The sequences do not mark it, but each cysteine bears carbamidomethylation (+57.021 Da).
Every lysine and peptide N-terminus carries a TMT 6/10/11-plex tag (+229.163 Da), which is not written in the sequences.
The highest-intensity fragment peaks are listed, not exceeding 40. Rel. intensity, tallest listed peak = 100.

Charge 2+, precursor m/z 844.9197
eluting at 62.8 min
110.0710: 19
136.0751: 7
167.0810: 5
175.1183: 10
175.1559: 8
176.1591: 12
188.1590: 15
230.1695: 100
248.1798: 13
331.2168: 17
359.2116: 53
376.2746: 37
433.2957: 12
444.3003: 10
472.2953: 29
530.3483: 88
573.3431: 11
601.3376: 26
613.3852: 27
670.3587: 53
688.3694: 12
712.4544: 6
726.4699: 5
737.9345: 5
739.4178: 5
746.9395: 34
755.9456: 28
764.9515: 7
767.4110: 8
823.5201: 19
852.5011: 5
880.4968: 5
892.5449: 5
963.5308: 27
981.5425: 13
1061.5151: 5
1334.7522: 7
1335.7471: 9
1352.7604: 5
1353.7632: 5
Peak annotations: 230.1695 (intact tag), 331.2168 (a1), 359.2116 (b1), 376.2746 (y1), 433.2957 (y2), 444.3003 (a2), 472.2953 (b2), 530.3483 (y3), 573.3431 (a3), 601.3376 (b3), 613.3852 (y4-H3PO4), 670.3587 (b4-H3PO4), 726.4699 (y5-H3PO4), 767.4110 (b5-H3PO4), 823.5201 (y6-H3PO4), 880.4968 (b6-H3PO4), 1061.5151 (b7-H3PO4)
Putative peptide: ELES[Phospho]PLT[Phospho]PGK (high)
Mods: phosphorylation on S4 and phosphorylation on T7; Elemental formula: C63[13C]8H121N13[15N]2O27P2; Intensity explained: 66%; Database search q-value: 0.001; Taxon: Homo sapiens

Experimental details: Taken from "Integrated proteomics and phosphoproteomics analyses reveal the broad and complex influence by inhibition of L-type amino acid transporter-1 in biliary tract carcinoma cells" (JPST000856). The analysed material came from Homo sapiens. Proteolysis: trypsin. Note that the instrument was Q Exactive.